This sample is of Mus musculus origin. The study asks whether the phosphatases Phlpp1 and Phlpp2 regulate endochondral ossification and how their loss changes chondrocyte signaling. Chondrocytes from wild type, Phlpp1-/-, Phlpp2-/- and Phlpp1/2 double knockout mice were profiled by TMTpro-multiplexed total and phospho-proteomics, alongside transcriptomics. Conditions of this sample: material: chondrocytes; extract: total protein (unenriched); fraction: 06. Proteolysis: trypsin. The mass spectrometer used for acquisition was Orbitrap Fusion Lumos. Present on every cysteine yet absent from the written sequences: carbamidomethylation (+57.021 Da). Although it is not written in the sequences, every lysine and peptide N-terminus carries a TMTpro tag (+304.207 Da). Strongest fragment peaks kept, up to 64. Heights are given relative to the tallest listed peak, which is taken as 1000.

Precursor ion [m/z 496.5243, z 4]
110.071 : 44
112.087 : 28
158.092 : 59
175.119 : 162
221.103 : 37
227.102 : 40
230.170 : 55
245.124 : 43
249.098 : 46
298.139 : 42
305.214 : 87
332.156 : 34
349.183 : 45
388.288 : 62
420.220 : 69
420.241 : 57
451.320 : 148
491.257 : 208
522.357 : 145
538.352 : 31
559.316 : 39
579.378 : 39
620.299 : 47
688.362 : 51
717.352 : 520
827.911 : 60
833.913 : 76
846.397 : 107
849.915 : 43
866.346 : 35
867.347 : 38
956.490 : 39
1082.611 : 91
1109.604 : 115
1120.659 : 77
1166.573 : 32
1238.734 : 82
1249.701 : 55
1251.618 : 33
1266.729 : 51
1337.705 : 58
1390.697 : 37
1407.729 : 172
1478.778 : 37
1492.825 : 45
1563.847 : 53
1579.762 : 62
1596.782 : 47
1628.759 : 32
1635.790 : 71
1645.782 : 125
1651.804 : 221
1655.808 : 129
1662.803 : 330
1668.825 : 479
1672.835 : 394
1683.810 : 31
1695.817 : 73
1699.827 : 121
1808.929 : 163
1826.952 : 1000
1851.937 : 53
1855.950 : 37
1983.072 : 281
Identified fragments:
* 175.119 = y1
* 349.183 = y3
* 420.220 = y4
* 491.257 = y5
* 620.299 = y6
* 717.352 = y7
* 846.397 = y8
* 1407.729 = y10
* 420.241 = b1
* 1266.729 = b5
* 1492.825 = b7
* 158.092 = y1-NH3
* 245.124 = y2-NH3
* 332.156 = y3-NH3
* 559.316 = b2-NH3
* 688.362 = b3-NH3
* 1120.659 = b4-NH3
* 1249.701 = b5-NH3
* 1238.734 = a5
* 1983.072 = precursor
* 298.139 = PEA internal
* 112.087 = imm(R-NH3)
* 305.214 = cleaved tag
Top candidate: DREKEPEAASSR (0.99)
PTMs: only the fixed ones
Elemental formula: C70[13C]14H141N21[15N]4O29
Theoretical neutral mass: 1982.0678 Da
Error: +0.1 ppm
Explained intensity: 33%
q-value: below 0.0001
Precursor neutral mass: 1982.068 Da
Order not fixed by the main ion series: E3-K4